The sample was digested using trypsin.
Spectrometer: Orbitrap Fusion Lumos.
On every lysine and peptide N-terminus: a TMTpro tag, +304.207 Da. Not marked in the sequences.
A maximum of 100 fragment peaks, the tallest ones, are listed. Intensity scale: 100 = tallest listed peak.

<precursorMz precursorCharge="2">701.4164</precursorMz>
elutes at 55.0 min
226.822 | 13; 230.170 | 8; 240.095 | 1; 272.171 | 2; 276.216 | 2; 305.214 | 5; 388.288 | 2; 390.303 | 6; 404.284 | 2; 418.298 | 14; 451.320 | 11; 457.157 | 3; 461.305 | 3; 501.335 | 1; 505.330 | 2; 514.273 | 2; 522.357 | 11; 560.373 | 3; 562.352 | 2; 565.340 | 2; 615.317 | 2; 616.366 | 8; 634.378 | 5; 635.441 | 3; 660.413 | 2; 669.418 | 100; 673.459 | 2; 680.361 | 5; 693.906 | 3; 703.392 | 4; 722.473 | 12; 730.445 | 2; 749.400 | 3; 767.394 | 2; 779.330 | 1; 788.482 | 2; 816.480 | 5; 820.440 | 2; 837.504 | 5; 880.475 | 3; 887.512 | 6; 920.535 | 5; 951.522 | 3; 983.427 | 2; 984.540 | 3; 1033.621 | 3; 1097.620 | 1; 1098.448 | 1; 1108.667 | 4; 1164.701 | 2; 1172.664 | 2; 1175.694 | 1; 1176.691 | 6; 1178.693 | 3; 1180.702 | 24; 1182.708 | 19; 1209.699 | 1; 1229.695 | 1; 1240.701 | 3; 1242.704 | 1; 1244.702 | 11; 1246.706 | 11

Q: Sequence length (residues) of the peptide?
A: A total of 7 residues.

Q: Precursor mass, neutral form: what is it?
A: 1400.818 Da, found by subtracting 1.00728 from the m/z and multiplying the difference by 2.

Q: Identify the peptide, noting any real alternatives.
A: LM(+15.99)DSIAK
How sure: 0.99
Could also be: none

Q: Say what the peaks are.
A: 451.320: y1, 522.357: y2, 635.441: y3, 722.473: y4, 837.504: y5, 984.540: y6, 418.298: b1, 680.361: b3, 767.394: b4, 880.475: b5, 951.522: b6, 505.330: y2-NH3, 920.535: y6-CH4SO, 501.335: b2-CH4SO, 616.366: b3-CH4SO, 703.392: b4-CH4SO, 816.480: b5-CH4SO, 887.512: b6-CH4SO, 390.303: a1, 669.418: parent-CH4SO(2+), 305.214: whole tag